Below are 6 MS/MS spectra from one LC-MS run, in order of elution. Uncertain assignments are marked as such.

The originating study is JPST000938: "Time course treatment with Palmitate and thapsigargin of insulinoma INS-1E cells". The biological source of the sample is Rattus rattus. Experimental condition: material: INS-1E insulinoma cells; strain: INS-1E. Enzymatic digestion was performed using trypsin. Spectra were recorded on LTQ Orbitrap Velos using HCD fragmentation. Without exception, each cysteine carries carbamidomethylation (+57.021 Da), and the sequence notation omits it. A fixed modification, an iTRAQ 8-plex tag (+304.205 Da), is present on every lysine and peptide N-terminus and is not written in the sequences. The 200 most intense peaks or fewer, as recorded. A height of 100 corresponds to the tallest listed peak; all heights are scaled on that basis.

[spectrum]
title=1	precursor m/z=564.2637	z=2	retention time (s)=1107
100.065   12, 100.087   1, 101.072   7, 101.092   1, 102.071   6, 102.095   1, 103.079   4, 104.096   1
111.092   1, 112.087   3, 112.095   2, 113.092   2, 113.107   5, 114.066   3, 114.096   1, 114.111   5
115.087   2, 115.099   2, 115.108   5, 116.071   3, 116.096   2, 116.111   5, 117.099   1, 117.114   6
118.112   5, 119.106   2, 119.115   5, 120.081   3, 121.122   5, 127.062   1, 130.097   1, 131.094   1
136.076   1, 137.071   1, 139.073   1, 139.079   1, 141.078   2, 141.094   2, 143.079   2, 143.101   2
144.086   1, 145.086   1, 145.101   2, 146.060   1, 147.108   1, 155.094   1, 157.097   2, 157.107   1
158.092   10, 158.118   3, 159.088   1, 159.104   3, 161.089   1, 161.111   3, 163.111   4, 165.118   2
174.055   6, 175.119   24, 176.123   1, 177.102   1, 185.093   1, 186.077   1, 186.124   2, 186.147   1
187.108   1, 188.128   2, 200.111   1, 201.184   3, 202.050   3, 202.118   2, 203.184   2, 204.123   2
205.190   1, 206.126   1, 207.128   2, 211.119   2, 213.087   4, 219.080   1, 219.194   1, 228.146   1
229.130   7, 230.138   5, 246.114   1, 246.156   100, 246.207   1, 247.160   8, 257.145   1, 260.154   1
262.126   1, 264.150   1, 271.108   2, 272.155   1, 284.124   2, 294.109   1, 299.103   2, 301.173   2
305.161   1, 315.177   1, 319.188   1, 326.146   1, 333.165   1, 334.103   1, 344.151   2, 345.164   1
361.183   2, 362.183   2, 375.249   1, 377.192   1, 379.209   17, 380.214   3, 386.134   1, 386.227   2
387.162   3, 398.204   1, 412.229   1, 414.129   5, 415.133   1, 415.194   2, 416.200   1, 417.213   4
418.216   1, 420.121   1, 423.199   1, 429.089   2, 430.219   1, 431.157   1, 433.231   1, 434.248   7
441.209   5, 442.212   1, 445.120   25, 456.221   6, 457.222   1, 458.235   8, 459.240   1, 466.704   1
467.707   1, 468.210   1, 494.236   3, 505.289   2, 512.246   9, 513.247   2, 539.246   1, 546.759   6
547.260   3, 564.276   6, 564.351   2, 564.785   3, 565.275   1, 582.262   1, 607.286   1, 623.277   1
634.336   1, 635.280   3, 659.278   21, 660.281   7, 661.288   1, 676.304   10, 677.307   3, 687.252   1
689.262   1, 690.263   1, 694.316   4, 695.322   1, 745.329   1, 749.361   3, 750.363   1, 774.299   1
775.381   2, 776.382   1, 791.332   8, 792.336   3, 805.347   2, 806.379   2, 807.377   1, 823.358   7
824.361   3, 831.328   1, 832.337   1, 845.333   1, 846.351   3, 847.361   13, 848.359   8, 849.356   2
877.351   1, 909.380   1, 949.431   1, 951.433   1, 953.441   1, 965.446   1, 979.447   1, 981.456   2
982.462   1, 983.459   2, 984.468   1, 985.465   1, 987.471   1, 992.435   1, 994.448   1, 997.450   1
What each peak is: -
Proposed sequence: not identified

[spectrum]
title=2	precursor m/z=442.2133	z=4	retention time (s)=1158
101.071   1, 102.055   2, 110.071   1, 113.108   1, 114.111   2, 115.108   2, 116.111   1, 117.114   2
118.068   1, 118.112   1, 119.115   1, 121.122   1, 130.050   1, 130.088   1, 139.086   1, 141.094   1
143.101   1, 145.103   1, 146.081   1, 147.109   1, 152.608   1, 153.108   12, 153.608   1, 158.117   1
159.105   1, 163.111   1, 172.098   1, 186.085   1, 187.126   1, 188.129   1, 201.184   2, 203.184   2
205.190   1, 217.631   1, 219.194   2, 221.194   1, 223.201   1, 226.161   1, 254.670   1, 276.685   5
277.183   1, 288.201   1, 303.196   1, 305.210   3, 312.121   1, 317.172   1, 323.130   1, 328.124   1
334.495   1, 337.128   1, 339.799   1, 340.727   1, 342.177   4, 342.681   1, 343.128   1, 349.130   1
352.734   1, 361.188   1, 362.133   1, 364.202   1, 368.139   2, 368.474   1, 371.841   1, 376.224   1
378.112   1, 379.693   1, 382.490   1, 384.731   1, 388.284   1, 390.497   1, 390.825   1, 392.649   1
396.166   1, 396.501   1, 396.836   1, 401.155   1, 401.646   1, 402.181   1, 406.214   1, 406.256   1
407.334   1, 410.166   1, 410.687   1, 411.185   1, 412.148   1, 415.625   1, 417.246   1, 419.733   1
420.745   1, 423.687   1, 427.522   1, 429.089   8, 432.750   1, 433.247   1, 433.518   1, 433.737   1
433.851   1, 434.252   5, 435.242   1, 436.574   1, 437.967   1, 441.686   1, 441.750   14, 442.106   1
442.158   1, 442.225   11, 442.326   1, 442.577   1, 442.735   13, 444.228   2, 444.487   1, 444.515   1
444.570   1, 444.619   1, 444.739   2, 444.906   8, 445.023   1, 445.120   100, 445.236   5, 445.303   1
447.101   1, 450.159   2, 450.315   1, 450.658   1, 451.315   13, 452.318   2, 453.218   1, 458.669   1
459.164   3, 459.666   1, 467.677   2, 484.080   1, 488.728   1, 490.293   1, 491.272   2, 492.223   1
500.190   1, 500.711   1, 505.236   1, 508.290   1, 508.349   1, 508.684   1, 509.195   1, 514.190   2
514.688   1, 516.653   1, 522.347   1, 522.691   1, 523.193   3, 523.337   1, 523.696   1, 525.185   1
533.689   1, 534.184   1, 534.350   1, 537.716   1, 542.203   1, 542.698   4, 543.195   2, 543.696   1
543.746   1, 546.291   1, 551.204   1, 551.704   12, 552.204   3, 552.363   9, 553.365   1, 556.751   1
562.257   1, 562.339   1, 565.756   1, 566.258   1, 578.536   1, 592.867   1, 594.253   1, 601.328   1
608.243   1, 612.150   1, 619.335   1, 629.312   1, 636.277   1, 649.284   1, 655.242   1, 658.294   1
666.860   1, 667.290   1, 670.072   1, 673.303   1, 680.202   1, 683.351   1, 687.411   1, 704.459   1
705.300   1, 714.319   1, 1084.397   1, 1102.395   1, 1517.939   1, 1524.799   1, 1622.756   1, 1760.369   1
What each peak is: {"113.108": "tag reporter", "114.111": "tag reporter", "115.108": "tag reporter", "116.111": "tag reporter", "117.114": "tag reporter", "118.112": "tag reporter", "119.115": "tag reporter", "121.122": "tag reporter", "226.161": "y1++", "305.210": "whole tag", "437.967": "parent-NH3++++", "451.315": "y1+", "452.318": "y1+ isotope", "649.284": "y8-NH3++"}
Proposed sequence: M[+15.9949]ACTCPNCK - tentative

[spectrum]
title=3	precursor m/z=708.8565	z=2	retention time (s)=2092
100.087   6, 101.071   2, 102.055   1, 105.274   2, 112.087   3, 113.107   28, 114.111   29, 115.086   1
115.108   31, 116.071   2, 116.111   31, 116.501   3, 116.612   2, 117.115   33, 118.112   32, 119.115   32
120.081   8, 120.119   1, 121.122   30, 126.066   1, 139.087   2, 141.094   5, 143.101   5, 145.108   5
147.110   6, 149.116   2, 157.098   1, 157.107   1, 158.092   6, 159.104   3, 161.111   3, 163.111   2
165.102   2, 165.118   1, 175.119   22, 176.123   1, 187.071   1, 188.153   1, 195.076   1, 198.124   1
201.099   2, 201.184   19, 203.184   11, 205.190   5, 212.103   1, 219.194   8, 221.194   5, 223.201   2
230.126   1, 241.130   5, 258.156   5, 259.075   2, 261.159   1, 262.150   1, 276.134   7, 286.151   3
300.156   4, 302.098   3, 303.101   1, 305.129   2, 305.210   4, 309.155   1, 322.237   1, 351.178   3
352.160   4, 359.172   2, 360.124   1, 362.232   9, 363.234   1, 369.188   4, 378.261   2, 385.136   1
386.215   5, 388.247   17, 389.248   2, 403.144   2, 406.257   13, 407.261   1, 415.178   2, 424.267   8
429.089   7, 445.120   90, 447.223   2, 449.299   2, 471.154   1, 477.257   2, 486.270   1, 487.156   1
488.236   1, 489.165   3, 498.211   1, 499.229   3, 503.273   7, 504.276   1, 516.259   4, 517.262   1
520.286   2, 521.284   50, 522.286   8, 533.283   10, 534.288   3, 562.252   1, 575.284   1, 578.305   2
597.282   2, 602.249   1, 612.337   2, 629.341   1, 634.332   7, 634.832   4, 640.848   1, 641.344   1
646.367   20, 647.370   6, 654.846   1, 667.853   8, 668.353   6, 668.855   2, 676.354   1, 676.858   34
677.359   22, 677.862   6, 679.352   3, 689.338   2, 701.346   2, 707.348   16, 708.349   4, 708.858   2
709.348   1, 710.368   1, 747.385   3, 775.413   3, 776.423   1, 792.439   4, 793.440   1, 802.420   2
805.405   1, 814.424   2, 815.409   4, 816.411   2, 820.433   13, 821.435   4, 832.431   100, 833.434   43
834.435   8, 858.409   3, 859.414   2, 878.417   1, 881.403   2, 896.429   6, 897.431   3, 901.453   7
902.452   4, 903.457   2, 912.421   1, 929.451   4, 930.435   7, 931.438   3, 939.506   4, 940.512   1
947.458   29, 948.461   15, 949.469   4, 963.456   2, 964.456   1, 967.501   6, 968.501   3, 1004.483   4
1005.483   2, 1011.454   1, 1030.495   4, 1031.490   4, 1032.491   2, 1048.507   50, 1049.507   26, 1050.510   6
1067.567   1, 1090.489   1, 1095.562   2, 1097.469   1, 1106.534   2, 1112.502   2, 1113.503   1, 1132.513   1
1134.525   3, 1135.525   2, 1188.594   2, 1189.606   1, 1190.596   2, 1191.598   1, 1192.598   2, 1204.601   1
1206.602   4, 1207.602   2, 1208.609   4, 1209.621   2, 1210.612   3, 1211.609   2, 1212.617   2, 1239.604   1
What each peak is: -
Proposed sequence: no reliable match

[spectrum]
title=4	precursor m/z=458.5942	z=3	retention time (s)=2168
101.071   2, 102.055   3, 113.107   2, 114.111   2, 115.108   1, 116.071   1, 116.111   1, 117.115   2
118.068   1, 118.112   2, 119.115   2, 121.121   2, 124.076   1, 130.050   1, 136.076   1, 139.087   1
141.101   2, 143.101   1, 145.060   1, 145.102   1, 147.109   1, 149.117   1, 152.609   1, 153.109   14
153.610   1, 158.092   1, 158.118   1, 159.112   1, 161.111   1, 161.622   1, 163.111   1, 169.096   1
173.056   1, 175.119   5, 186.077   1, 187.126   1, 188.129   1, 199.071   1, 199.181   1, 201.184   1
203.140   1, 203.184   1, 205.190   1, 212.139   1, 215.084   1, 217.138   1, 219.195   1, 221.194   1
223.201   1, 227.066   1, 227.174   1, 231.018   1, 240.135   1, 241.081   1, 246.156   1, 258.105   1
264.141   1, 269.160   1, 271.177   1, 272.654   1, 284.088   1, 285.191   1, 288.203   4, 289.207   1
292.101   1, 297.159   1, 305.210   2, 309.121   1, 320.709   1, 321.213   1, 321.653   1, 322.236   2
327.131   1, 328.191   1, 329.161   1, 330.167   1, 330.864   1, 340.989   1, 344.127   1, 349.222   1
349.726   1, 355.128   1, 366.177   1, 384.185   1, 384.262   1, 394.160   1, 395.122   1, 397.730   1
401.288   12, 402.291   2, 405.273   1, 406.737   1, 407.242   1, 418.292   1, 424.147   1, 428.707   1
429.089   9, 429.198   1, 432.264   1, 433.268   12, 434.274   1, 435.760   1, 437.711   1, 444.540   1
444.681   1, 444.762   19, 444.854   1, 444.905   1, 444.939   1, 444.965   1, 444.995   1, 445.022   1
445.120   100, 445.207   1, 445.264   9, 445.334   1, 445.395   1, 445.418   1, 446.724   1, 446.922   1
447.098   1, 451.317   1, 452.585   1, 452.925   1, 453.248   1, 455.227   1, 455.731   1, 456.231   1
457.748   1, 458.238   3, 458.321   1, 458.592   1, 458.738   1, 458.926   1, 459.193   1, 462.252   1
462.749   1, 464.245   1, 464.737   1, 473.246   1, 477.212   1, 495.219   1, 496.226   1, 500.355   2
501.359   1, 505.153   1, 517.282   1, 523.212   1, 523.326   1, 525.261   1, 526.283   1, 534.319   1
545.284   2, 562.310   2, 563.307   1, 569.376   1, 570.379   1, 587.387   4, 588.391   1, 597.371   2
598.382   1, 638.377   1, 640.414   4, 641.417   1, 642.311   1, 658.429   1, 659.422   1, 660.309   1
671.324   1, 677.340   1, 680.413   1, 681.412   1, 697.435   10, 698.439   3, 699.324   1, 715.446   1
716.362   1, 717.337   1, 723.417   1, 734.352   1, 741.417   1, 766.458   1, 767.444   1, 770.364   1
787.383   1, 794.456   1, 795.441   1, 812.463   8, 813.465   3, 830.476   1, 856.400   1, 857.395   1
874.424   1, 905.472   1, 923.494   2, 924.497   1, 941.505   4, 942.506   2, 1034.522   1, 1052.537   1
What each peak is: -
Proposed sequence: not identified

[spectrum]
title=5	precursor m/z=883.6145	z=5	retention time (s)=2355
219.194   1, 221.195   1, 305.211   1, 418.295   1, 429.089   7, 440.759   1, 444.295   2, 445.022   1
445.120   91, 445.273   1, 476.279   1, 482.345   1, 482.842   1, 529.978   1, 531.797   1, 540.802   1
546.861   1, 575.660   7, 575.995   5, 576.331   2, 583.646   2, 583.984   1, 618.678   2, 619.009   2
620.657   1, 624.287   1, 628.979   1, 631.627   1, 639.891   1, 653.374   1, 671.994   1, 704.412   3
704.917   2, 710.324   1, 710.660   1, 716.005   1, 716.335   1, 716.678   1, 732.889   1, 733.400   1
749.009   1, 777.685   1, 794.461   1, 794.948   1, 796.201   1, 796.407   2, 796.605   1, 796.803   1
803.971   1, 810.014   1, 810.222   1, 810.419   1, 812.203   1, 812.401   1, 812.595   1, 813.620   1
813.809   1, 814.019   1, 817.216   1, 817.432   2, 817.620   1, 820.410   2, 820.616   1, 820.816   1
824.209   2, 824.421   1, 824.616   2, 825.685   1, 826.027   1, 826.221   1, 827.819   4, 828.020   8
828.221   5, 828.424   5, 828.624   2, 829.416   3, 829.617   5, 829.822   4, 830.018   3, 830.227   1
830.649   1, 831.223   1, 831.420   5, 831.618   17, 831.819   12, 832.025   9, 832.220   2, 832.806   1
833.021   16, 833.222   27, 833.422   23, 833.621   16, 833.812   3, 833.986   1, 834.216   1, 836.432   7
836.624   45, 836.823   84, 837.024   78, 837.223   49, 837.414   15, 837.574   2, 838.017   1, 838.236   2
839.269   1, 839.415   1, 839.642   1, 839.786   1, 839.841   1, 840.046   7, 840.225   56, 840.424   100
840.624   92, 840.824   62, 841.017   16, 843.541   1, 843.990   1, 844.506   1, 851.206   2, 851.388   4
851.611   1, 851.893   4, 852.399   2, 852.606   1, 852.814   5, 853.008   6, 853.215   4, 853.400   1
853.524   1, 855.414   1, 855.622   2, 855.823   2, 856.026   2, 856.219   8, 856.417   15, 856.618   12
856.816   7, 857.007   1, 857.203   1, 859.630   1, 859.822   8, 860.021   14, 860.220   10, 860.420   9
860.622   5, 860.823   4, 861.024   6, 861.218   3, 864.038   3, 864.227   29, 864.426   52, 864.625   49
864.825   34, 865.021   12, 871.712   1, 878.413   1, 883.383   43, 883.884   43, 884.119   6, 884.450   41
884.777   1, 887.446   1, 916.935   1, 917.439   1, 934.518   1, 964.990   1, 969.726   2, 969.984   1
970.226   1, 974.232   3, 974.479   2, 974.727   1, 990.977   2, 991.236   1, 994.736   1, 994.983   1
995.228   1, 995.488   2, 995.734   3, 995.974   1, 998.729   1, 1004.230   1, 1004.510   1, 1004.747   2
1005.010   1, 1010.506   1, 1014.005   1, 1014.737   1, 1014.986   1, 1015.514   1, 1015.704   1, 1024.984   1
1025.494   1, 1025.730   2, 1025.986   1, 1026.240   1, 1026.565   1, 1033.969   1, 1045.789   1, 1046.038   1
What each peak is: -
Proposed sequence: no reliable match

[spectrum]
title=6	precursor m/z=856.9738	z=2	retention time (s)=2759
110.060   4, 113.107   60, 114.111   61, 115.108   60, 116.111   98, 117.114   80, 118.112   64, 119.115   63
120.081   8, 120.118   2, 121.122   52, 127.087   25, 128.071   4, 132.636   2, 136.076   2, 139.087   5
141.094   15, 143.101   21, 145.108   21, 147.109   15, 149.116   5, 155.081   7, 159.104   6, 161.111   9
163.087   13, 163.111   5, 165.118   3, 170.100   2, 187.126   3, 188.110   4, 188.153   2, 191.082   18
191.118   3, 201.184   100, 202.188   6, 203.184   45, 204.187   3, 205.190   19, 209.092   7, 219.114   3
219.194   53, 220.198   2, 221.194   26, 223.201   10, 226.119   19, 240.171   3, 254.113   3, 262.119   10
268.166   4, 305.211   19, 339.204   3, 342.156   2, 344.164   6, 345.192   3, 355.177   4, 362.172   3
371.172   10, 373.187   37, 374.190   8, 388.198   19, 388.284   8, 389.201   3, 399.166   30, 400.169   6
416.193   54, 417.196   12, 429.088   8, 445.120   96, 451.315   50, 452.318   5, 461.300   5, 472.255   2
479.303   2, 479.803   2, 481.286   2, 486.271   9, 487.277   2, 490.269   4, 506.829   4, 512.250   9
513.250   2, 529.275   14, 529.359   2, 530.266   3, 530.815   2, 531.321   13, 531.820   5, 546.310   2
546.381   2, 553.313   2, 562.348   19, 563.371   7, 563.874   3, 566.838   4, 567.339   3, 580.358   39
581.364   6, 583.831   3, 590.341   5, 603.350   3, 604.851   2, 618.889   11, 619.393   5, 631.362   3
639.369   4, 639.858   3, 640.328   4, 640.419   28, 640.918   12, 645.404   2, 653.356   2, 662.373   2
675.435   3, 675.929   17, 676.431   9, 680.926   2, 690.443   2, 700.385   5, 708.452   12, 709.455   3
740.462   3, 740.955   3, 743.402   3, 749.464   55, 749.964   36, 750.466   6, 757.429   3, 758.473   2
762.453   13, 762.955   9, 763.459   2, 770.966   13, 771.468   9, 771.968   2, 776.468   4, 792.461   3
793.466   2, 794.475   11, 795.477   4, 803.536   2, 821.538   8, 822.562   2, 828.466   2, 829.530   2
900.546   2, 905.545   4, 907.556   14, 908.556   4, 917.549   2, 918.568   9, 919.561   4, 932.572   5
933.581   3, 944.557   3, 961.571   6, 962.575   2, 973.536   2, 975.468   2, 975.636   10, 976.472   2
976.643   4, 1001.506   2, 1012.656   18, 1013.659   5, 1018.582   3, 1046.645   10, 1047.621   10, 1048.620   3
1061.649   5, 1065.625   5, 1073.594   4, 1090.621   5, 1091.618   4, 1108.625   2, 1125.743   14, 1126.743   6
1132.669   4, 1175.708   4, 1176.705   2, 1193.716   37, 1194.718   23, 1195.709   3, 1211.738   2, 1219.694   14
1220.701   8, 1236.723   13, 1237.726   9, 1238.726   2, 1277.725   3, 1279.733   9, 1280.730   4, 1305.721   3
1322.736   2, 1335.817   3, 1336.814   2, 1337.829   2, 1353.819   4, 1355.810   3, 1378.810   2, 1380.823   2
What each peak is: -
Proposed sequence: no reliable match